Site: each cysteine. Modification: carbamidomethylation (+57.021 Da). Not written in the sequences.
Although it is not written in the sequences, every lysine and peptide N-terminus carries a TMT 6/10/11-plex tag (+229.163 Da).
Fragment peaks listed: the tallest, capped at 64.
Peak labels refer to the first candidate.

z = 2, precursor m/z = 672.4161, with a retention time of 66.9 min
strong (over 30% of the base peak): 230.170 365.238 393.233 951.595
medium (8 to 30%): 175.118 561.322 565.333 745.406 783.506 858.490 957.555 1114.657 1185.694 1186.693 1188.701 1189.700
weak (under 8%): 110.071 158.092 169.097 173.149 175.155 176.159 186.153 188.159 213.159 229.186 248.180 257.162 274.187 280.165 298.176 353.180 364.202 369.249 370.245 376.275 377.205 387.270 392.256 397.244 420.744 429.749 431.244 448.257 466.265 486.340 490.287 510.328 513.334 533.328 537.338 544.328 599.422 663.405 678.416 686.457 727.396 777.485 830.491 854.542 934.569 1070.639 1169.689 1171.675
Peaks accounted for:
m/z 175.118: y1
m/z 274.187: y2
m/z 387.270: y3
m/z 486.340: y4
m/z 599.422: y5
m/z 686.457: y6
m/z 783.506: y7
m/z 392.256: y7++
m/z 854.542: y8
m/z 951.595: y9
m/z 393.233: b1
m/z 490.287: b2
m/z 561.322: b3
m/z 745.406: b5
m/z 858.490: b6
m/z 957.555: b7
m/z 1070.639: b8
m/z 158.092: y1-NH3
m/z 257.162: y2-NH3
m/z 370.245: y3-NH3
m/z 934.569: y9-NH3
m/z 727.396: b5-H2O
m/z 365.238: a1
m/z 533.328: a3
m/z 830.491: a6
m/z 663.405: prec-H2O++
m/z 169.097: PA internal
m/z 213.159: LV internal
m/z 280.165: PSL-H2O internal
m/z 298.176: PSL internal
m/z 353.180: PAPS internal
m/z 397.244: PSLV internal
m/z 466.265: PAPSL internal
m/z 510.328: PSLVI internal
m/z 565.333: PAPSLV internal
m/z 230.170: whole tag
Best candidate: YPAPSLVIVR
Match probability: 99%
Modifications: only the fixed ones
Theoretical neutral mass: 1342.8176 Da
Mass error: +0.1 ppm
Source protein: Transmembrane protein 59 (Tmem59, Q9QY73)
Species: Mus musculus
Residues whose order the peaks leave open: none

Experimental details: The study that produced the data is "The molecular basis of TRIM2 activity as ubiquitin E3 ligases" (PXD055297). The study's record names Homo sapiens and Mus musculus. The sample: method: TMT isobaric labelling, high pH reversed-phase fractionation, nanoLC-MS/MS DDA; fraction: fraction 3. The proteins underwent trypsin digestion. Fragmented by HCD.